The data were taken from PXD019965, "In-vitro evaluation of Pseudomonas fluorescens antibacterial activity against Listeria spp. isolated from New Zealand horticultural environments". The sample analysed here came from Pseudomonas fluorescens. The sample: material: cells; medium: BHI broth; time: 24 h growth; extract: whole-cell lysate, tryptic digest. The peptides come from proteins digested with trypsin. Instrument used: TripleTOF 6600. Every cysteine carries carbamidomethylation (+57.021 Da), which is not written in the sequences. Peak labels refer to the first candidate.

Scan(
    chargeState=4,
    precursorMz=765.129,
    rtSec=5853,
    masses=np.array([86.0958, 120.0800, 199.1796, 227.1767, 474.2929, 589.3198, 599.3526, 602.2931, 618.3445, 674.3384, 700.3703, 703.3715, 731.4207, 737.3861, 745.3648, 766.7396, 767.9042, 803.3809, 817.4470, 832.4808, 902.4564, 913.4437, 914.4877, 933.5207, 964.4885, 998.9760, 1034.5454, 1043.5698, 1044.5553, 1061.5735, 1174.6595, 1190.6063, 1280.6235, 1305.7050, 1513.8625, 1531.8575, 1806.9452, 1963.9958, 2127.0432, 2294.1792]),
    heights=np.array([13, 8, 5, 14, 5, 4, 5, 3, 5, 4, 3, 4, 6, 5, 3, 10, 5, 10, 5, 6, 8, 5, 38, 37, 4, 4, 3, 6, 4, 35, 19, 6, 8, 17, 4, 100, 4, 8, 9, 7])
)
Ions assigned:
589.32 → y5
817.45 → y7 +DL
914.49 → y8 +P
1061.57 → y9 +F
1190.61 → y10 +E
703.37 → y12^2 +SK
1964.00 → y18
2127.04 → y19 +Y
745.36 → b8
998.98 → b20^2
1043.57 → y9-18
1044.56 → y9-17
913.44 → b10-18
86.10 → L/I immonium
120.08 → F immonium
Proposed peptide: VMVSEAGASVYSASELASKEFPDLDVSIR
Estimated confidence: good, 90%
Mods: none; Monoisotopic mass: 3056.5012 Da; Intensity explained: 34%; Bonds covered: 9 of 28; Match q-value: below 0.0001; Measured neutral mass: 3056.487 Da; Residues whose order the peaks leave open: V1-A8, S9-V10, S12-A17, S18-K19, D23-L24, D25-R29